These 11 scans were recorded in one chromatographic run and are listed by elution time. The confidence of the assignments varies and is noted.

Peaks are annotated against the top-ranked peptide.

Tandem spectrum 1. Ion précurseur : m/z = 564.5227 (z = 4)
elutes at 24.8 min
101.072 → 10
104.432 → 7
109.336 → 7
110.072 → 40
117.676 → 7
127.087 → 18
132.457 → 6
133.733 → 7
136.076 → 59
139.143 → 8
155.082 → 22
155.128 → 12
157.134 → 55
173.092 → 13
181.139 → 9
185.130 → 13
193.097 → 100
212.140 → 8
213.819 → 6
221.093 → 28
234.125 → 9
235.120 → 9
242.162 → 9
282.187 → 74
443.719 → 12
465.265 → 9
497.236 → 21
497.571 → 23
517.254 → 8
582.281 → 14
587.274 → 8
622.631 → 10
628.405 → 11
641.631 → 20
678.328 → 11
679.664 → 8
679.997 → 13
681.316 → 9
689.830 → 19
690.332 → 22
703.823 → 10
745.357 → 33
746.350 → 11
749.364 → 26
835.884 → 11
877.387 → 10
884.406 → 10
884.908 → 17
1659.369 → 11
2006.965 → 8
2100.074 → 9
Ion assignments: 181.14 y1 +R[+6.0201], 282.19 y2 +T, 678.33 y6, 749.36 y7 +A, 443.72 y8++ +H, 835.88 y15++, 884.41 y16++ +P, 221.09 b2 +GY, 517.25 y4-NH3, 745.36 b14-NH3++, 193.10 a2, 127.09 internal GP-CO, 155.08 internal GP, 235.12 internal PH, 101.07 Q immonium, 110.07 H immonium, 136.08 Y immonium, 884.91 y16++ 13C
Ranked matches: {"GYLGPPHQGPPMHHASGHDTR[+6.0201]": "90%"}
Error: +3.2 ppm; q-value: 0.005; Taxon: Homo sapiens

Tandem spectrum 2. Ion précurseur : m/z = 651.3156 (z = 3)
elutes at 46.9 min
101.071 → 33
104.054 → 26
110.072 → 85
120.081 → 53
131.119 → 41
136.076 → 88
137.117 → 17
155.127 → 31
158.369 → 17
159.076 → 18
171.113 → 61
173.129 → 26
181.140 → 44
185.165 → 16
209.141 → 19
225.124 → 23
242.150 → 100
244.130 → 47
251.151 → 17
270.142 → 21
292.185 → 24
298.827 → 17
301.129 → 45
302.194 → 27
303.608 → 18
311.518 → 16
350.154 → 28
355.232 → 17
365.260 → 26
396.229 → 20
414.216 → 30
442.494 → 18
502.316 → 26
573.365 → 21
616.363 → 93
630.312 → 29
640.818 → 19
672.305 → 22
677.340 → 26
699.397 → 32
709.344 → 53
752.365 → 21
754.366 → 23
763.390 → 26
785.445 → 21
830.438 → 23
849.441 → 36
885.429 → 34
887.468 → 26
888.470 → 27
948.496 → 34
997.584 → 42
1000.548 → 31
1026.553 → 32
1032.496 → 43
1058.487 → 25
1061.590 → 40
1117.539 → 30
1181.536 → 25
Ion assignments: 181.14 y1 +R[+6.0201], 365.26 y3 +AI, 502.32 y4 +H, 616.36 y6 +GG, 763.39 y7 +M[+15.9949], 1181.54 y11, 640.82 y12++ +V, 709.34 y13++ +H, 244.13 b3 +SGV, 672.31 b6 +YQH, 1058.49 b10, 699.40 y7-CH4SO, 830.44 y8-CH4SO, 677.34 y13-CH4SO++, 754.37 b7-NH3, 101.07 Q immonium, 104.05 M immonium, 110.07 H immonium, 136.08 Y immonium
Ranked matches: {"SGVYQHVTGEMM[+15.9949]GGHAIR[+6.0201]": "90%", "SGVYQHVTGEM[+15.9949]MGGHAIR[+6.0201]": "10%"}
Positional isomers that this scan does not fully resolve.
Error: +5.8 ppm; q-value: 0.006; Taxon: Homo sapiens

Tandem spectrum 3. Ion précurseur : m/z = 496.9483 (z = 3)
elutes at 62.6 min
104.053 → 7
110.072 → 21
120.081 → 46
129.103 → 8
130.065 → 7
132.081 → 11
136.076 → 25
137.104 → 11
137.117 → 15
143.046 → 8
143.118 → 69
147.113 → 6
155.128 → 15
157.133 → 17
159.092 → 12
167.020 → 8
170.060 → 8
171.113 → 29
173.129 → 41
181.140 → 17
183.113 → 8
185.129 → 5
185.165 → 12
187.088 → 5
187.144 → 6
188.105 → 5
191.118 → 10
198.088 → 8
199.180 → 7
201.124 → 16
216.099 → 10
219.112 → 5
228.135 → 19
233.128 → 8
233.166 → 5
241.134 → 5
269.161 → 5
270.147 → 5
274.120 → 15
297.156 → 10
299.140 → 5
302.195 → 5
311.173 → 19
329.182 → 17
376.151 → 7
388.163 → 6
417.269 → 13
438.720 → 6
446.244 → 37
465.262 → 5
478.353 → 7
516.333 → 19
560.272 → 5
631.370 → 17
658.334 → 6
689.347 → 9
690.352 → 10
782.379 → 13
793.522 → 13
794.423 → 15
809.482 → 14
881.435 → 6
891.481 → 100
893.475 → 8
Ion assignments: 181.14 y1 +R[+6.0201], 417.27 y3 +VH, 516.33 y4 +V, 631.37 y5 +D, 794.42 y6 +Y, 891.48 y7 +P, 446.24 y7++, 171.11 b2 +AV, 143.12 a2, 311.17 internal INT-H2O, 329.18 internal INT, 376.15 internal PYD, 110.07 H immonium, 136.08 Y immonium
Ranked matches: {"AVINTVPYDVVHR[+6.0201]": "99%"}
Error: +2.6 ppm; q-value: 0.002; Taxon: Homo sapiens

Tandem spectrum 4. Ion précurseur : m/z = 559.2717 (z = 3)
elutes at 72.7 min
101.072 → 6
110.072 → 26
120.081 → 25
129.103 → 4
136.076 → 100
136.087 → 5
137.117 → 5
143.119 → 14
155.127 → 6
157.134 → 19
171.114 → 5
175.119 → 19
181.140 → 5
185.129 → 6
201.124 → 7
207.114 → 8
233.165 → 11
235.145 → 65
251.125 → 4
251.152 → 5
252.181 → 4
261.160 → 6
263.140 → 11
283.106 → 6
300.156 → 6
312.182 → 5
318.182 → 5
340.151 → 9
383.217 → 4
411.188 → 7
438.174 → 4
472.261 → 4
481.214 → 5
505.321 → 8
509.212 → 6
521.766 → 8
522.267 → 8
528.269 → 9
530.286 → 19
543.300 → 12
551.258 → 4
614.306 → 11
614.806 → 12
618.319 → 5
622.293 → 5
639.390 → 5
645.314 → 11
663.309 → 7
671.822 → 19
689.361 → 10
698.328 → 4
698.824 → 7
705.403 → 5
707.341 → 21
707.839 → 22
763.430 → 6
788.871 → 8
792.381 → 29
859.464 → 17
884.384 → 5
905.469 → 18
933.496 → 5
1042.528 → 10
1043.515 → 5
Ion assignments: 175.12 y1 +R, 312.18 y2 +H, 383.22 y3 +A, 530.29 y4 +F, 645.31 y5 +D, 792.38 y6 +F, 905.47 y7 +L, 1042.53 y8 +H, 521.77 y8++, 614.31 y10++ +GQ, 671.82 y11++ +N[+0.9840], 707.34 y12++ +A, 788.87 y13++ +Y, 263.14 b2 +VY, 663.31 y11-NH3++, 698.33 y12-H2O++, 698.82 y12-NH3++, 235.15 a2, 233.17 internal LF-CO, 251.15 internal HL, 261.16 internal LF, 438.17 internal N[+0.9840]GQH, 101.07 Q immonium, 110.07 H immonium, 120.08 F immonium, 136.08 Y immonium, 522.27 y8++ 13C, 614.81 y10++ 13C, 707.84 y12++ 13C
Ranked matches: {"VYAN[+0.9840]GQHLFDFAHR": "95%", "VYANGQ[+0.9840]HLFDFAHR": "5%"}
Positional isomers that this scan does not fully resolve.
Error: +1.8 ppm; Taxon: Homo sapiens

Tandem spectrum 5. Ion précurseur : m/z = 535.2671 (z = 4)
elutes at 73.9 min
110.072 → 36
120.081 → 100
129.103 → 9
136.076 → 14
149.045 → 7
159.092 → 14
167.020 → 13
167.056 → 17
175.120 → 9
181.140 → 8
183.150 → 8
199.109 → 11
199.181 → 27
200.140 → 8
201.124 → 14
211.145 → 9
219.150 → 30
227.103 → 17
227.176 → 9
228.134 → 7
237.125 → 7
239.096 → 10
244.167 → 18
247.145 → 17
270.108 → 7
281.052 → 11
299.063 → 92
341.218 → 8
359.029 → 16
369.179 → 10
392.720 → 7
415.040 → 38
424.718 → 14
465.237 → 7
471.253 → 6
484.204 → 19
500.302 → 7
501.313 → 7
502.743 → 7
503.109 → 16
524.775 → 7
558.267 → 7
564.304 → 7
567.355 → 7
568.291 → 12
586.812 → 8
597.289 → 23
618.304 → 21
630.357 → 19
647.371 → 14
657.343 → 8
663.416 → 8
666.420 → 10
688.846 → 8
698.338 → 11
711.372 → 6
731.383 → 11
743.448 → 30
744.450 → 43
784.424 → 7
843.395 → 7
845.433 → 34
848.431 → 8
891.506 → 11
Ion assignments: 181.14 y1 +R[+6.0201], 465.24 y3 +HM[+15.9949], 564.30 y4 +V, 711.37 y5 +F, 848.43 y6 +H, 424.72 y6++, 524.78 y8++ +SL, 568.29 y9++ +S, 211.15 b2 +LP, 597.29 b6, 500.30 y4-CH4SO, 647.37 y5-CH4SO, 392.72 y6-CH4SO++, 688.85 y12-H2O++, 183.15 a2, 369.18 internal PEAA, 484.20 internal PEAAD, 110.07 H immonium, 120.08 F immonium
Ranked matches: {"LPEAADFGTTSSLHFVHM[+15.9949]R[+6.0201]": "95%"}
Error: +1.6 ppm; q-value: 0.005; Taxon: Homo sapiens

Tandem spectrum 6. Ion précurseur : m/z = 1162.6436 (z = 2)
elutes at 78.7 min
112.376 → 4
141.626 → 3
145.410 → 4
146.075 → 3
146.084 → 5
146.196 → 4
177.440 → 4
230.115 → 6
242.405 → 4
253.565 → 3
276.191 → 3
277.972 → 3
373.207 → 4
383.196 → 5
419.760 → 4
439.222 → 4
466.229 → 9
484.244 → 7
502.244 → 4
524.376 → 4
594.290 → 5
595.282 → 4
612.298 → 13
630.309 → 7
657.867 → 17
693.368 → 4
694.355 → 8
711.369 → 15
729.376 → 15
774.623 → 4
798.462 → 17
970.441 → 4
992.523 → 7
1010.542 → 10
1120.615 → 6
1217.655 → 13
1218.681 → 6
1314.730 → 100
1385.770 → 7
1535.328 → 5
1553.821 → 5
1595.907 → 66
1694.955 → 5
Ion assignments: 798.46 y8, 1120.62 y12, 1217.66 y13 +P, 1314.73 y14 +P, 657.87 y14++, 1385.77 y15 +A, 1595.91 y17 +PL, 1694.96 y18 +V, 502.24 b5, 630.31 b6 +Q, 729.38 b7 +V, 1010.54 b10 +PLA, 383.20 b4-H2O, 484.24 b5-H2O, 612.30 b6-H2O, 711.37 b7-H2O, 992.52 b10-H2O, 230.12 internal TQ, 373.21 internal GTLT
Ranked matches: {"EGTLTQVPLAPPPPGAPPSPAPAR[+6.0201]": "90%"}
Error: +4.1 ppm; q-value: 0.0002; Taxon: Homo sapiens

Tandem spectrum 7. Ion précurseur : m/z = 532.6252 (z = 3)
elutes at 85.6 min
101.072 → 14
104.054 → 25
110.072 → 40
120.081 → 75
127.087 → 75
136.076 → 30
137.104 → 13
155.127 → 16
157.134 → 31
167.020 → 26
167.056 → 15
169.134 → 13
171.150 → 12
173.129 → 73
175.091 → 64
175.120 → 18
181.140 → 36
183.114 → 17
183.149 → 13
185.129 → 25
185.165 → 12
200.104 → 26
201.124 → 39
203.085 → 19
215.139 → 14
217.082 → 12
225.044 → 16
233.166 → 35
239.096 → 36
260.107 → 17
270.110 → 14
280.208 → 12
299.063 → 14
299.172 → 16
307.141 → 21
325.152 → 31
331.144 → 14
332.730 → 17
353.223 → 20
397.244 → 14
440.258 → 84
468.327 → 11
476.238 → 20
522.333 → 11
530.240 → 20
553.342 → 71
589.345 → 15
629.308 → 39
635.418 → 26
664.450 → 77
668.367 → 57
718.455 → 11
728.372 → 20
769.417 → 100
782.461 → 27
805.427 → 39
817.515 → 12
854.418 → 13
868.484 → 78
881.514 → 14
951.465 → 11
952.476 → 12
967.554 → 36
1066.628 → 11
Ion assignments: 181.14 y1 +R[+6.0201], 353.22 y3 +AT, 440.26 y4 +S, 553.34 y5 +L, 668.37 y6 +D, 769.42 y7 +T, 868.48 y8 +V, 967.55 y9 +V, 1066.63 y10 +V, 203.09 b2 +AM, 260.11 b3 +G, 331.14 b4 +A, 530.24 b6 +AQ, 629.31 b7 +V, 728.37 b8 +V, 175.09 a2, 200.10 internal GAA, 299.17 internal AQV, 101.07 Q immonium, 104.05 M immonium
Ranked matches: {"AMGAAQVVVTDLSATR[+6.0201]": "99%"}
Error: +5.9 ppm; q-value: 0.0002; Taxon: Homo sapiens

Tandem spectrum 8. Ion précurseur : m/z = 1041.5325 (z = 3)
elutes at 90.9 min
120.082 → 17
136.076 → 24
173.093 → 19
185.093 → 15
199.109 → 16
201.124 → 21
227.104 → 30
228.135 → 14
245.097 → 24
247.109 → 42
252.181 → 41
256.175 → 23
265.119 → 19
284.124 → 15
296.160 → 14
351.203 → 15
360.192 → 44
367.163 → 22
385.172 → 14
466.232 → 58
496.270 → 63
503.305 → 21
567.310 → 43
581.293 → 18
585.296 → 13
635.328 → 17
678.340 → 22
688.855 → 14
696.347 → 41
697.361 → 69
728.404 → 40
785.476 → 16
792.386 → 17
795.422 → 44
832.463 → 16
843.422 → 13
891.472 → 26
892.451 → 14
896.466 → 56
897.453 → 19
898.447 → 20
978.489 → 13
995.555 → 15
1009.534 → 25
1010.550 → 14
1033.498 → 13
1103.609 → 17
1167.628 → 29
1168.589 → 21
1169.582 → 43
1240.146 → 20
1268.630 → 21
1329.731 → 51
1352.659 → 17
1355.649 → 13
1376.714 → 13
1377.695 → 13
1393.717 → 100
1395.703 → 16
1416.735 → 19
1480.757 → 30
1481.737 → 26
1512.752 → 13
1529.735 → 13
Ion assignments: 252.18 y2 +PK[+8.0142], 496.27 y4 +PM[+15.9949], 567.31 y5 +A, 696.35 y6 +E, 795.42 y7 +V, 896.47 y8 +T, 1009.53 y9 +L, 1167.63 y11 +GT, 1393.72 y13 +PE, 697.36 y13++, 1480.76 y14 +S, 265.12 b2 +YT, 728.40 b7, 843.42 b8 +D, 1169.58 b11 +PTQ, 1268.63 b12 +V, 1529.74 b15 +SSS, 503.31 y5-CH4SO, 678.34 y6-H2O, 832.46 y8-CH4SO, 688.86 y13-NH3++, 247.11 b2-H2O, 360.19 b3-H2O, 185.09 internal SP, 199.11 internal PT, 201.12 internal SL, 227.10 internal PE, 228.14 internal QV, 245.10 internal PM[+15.9949], 284.12 internal PEG, 351.20 internal PPGV, 385.17 internal PEGT, 466.23 internal PPGVD, 136.08 Y immonium
Ranked matches: {"YTLPPGVDPTQVSSSLSPEGTLTVEAPM[+15.9949]PK[+8.0142]": "99%"}
Error: +4.4 ppm; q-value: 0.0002; Taxon: Homo sapiens

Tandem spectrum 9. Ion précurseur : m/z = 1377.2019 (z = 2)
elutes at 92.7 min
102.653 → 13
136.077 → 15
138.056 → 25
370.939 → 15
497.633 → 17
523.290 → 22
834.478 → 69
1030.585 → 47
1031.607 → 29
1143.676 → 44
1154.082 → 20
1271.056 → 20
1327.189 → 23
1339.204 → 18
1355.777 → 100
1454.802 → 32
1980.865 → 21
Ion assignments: 523.29 y5, 834.48 y8 +PTI, 1030.59 y10 +PV, 1143.68 y11 +L, 1355.78 y13 +PD, 1454.80 y14 +V
Ranked matches: {"SQFFEQGSSDSVVPDLPVPTISAPSR[+6.0201]": "60%"}

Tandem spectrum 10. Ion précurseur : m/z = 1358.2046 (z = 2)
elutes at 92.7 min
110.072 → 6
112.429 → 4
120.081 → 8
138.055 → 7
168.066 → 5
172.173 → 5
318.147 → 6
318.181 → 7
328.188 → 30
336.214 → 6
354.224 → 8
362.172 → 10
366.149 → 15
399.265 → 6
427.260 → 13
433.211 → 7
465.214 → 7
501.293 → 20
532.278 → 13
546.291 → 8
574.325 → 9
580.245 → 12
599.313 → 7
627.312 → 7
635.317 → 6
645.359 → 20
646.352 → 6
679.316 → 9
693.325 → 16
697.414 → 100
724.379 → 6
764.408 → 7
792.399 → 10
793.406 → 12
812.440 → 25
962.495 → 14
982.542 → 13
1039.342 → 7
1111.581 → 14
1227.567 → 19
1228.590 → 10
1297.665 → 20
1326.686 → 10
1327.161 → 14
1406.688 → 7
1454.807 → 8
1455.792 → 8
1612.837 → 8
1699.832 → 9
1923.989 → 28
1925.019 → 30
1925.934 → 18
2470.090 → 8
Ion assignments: 354.22 y3 +QAK[+8.0142], 501.29 y4 +F, 697.41 y6 +PV, 812.44 y7 +D, 982.54 y9 +AV, 1111.58 y10 +E, 1923.99 y19, 962.50 y19++, 328.19 b3 +VID, 427.26 b4 +V, 574.33 b5 +F, 645.36 b6 +A, 792.40 b7 +M[+15.9949], 336.21 y3-H2O, 764.41 a7, 318.18 internal VFA, 362.17 internal DVF, 366.15 internal FAM[+15.9949], 433.21 internal DVFA, 465.21 internal VFAM[+15.9949], 120.08 F immonium
Ranked matches: {"VIDVFAM[+15.9949]PQSGTGVSVEAVDPVFQAK[+8.0142]": "90%"}
Error: +8.5 ppm; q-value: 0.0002; Taxon: Homo sapiens

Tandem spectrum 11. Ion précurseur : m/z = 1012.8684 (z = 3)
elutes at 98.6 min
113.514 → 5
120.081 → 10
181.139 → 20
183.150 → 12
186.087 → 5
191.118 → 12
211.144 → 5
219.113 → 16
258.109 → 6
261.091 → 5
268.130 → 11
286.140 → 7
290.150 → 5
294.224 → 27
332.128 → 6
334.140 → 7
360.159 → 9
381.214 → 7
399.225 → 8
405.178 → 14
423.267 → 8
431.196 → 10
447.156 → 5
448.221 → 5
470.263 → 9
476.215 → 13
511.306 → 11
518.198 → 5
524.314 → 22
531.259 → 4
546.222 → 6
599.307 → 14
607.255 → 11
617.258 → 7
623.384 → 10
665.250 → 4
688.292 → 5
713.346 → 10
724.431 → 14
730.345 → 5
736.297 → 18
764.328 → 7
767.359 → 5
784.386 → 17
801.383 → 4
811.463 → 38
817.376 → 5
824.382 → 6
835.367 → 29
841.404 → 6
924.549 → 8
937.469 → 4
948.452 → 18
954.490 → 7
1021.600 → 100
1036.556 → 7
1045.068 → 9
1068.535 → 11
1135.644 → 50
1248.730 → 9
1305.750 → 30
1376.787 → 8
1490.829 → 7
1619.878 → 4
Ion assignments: 181.14 y1 +R[+6.0201], 294.22 y2 +L, 423.27 y3 +E, 524.31 y4 +T, 623.38 y5 +V, 724.43 y6 +T, 811.46 y7 +S, 924.55 y8 +I, 1021.60 y9 +P, 511.31 y9++, 1135.64 y10 +N, 1248.73 y11 +L, 1305.75 y12 +G, 1376.79 y13 +A, 1490.83 y14 +N, 1619.88 y15 +E, 1045.07 y20++, 219.11 b2 +AF, 290.15 b3 +A, 405.18 b4 +D, 476.22 b5 +A, 607.26 b6 +M, 736.30 b7 +E, 835.37 b8 +V, 948.45 b9 +I, 1036.56 y20-NH3++, 191.12 a2, 448.22 a5, 183.15 internal IP-CO, 186.09 internal NA, 211.14 internal IP, 258.11 internal ADA, 261.09 internal ME, 268.13 internal PST-H2O, 286.14 internal PST, 332.13 internal AME, 334.14 internal FAD, 360.16 internal MEV, 399.23 internal IPST, 431.20 internal AMEV, 447.16 internal DAME, 470.26 internal PSTLA, 599.31 internal PSTLAE, 120.08 F immonium
Ranked matches: {"AFADAMEVIPSTLAENAGLNPISTVTELR[+6.0201]": "99%"}
Error: +8.3 ppm; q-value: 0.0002; Taxon: Homo sapiens

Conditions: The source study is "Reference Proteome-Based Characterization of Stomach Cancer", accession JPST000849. The sample under study is from Homo sapiens. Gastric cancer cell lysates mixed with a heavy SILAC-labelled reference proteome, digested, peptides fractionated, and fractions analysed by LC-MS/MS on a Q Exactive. Sample details: strain: SNU-16; material: cells; health: stomach cancer; fraction: fraction 6. Cleavage enzyme: trypsin. Data were collected with HCD fragmentation on Q Exactive.